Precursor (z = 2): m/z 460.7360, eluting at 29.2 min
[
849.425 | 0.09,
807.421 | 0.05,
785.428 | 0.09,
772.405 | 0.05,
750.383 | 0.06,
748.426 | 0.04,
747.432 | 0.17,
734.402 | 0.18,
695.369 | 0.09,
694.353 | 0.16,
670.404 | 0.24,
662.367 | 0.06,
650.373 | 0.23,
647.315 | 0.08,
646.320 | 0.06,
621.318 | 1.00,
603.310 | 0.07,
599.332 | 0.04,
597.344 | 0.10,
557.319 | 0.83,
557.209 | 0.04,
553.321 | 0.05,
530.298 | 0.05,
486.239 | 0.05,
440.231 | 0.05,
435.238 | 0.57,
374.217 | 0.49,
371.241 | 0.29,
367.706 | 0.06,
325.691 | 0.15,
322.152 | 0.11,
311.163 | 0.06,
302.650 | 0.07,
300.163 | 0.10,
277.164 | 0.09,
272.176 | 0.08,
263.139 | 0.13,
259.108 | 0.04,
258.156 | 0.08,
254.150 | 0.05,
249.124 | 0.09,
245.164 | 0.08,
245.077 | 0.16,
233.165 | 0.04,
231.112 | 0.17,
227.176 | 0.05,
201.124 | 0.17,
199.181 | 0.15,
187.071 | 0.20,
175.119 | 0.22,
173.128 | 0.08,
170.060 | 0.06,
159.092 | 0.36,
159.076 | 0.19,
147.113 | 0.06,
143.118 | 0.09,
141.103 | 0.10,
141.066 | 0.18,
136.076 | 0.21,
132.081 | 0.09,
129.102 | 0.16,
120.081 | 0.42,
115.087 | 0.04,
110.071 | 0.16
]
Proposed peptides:
1. ADIWLM[Oxidation]R, moderate
2. ADLWLM[Oxidation]R, very low
Precursor neutral mass: 919.457 Da
Ions assigned, assuming the first: 159.076 -> a2 | 159.092 -> Imm-W | 175.119 -> y1 | 187.071 -> b2 | 258.156 -> y2-CH4SO | 302.650 -> y4-NH3²⁺ | 311.163 -> y4²⁺ | 322.152 -> y2 | 367.706 -> y5²⁺ | 371.241 -> y3-CH4SO | 435.238 -> y3 | 486.239 -> b4 | 557.319 -> y4-CH4SO | 603.310 -> y4-H2O | 621.318 -> y4 | 670.404 -> y5-CH4SO | 734.402 -> y5 | 785.428 -> y6-CH4SO | 849.425 -> y6

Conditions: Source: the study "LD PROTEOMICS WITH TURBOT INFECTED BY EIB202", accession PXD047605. Taxonomy: Scophthalmus maximus. Proteolytic enzyme: trypsin. Run on Q Exactive HF, fragmented with HCD.